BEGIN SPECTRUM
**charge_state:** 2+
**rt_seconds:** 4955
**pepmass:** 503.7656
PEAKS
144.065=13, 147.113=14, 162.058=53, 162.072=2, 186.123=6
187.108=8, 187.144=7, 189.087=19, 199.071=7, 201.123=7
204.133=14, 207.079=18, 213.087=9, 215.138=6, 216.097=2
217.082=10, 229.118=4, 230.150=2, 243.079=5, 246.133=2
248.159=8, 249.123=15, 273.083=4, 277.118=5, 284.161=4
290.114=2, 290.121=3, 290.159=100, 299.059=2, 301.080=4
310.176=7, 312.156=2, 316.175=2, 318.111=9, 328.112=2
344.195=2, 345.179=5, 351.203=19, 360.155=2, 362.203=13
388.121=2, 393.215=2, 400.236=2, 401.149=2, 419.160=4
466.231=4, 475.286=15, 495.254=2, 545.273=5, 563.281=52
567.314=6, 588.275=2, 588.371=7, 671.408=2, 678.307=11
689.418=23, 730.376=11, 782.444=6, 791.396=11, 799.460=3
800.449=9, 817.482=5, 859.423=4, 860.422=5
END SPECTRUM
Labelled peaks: 147.11: y1 +K; 248.16: y2 +T; 362.20: y3 +N; 475.29: y4 +I; 588.37: y5 +I; 689.42: y6 +T; 817.48: y7 +Q; 318.11: b2 +(+42.01)-M(+15.99)Q; 419.16: b3 +T; 860.42: b7; 230.15: y2-H2O; 344.20: y3-H2O; 345.18: y3-NH3; 671.41: y6-H2O; 799.46: y7-H2O; 800.45: y7-NH3; 400.24: y7-H2O^2; 401.15: b3-H2O; 162.06: a1; 290.11: a2; 495.25: prec-NH3^2
Peptide: (+42.01)-M(+15.99)QTIINTK
ID confidence: 0.99
Could also be: none close
Calculated monoisotopic mass: 1005.5165 Da
Intensity explained: 30%
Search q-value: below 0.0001
From protein: Alkyl hydroperoxide reductase C (B9G79_06685, A0A1Z3N751)
Protein's organism: Bdellovibrio bacteriovorus
Precursor neutral mass: 1005.517 Da

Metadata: Sample details: organism: Bdellovibrio bacteriovorus; material: cells; extract: whole cell extract; method: Q Exactive, HCD, 120 min gradient. The proteins had been digested by trypsin. Which fragmentation method? HCD.